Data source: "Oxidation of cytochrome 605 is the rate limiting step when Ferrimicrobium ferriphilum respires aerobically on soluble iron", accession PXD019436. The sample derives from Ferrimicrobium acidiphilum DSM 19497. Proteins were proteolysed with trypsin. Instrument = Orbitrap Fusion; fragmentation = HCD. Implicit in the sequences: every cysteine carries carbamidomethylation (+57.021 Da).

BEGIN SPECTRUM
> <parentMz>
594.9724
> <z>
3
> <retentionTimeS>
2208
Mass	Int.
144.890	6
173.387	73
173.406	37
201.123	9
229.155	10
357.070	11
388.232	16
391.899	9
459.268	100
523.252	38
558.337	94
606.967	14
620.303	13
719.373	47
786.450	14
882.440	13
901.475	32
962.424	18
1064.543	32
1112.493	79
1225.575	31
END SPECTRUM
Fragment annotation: 388.23: y3 +NVR | 459.27: y4 +A | 558.34: y5 +V | 786.45: y7 +DL | 901.48: y8 +D | 1064.54: y9 +Y | 523.25: b5 | 620.30: b6 +P | 719.37: b7 +V | 882.44: b8 +Y | 1112.49: b10 +DD | 1225.58: b11 +L
Candidate peptides:
* VPDPNPVYDDLVANVR | 95%
Molecular formula: C79H123N21O26; Matched intensity: 73%; Cleavages seen: 9 of 15; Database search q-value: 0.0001; From protein: Dihydropteroate synthase (folP2, A0A0D8FU35); Position in protein: 147-162; Taxon: Ferrimicrobium acidiphilum; Observed mass: 1781.895 Da; Stretches of unproven order: V1-N5, N14-R16